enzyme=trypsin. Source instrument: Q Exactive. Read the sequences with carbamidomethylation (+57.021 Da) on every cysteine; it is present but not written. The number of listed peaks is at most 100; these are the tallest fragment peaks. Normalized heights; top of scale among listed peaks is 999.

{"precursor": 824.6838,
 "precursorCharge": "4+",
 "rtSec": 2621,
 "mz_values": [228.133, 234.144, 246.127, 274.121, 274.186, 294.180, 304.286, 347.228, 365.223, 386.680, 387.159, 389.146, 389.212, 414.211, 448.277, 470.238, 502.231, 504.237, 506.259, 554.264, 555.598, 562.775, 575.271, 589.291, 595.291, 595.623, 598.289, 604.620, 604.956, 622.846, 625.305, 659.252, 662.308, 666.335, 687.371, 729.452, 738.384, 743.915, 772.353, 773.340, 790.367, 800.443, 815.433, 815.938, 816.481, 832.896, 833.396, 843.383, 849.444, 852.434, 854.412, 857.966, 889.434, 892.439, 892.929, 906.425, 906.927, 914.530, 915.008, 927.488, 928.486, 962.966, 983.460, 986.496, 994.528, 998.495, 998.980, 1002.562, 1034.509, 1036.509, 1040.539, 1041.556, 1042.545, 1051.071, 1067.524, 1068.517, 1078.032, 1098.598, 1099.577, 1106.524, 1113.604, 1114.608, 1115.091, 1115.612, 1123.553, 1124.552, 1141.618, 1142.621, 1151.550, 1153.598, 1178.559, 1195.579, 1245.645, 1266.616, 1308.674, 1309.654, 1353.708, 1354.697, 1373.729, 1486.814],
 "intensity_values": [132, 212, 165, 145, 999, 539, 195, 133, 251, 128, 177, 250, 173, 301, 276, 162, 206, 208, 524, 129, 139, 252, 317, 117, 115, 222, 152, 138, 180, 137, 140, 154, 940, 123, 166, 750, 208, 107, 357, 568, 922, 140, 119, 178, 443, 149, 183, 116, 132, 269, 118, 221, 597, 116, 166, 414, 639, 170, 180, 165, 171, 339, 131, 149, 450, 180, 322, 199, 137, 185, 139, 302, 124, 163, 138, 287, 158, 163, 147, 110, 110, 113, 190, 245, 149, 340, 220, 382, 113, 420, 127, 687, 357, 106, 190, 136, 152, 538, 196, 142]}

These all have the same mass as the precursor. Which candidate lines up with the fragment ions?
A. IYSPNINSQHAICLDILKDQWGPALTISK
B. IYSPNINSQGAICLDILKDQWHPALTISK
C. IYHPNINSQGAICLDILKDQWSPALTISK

Answer: C (IYHPNINSQGAICLDILKDQWSPALTISK). A count of matched b and y ions gives 6 for A, 6 for B and 29 for C.

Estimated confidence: 99%
Matched peaks: y2 234.14; y3 347.23; y7^2 365.22; int(CLD) 389.15; b3 414.21; y4 448.28; b8^2 470.24; int(ICLD) 502.23; b10-NH3^2 554.26; b10^2 562.78; b11-H2O^2 589.29; b11^2 598.29; b5 625.31; y12^2 687.37; y7 729.45; b6 738.38; y13^2 743.92; y22^3 815.43; y8 816.48; y15-NH3^2 849.44; b7 852.43; y15^2 857.97; y16^2 914.53; y17^2 994.53; y9 1002.56; y18-NH3^2 1042.55; y18^2 1051.07; b9 1067.52; b10-H2O 1106.52; y10-NH3 1113.60; y10-NH3 M+1 1114.61; y20^2 1115.09; b10 1124.55; b11-NH3 1178.56; b11 1195.58; y11 1245.65; b12 1308.67; y12 1373.73; y13 1486.81
Probable second peptide in the scan: RDDLSVLGALTPDFK (2+, m/z 823.94): y2 294.18; b3 387.16; y4 506.26; b9 927.49; b11 1141.62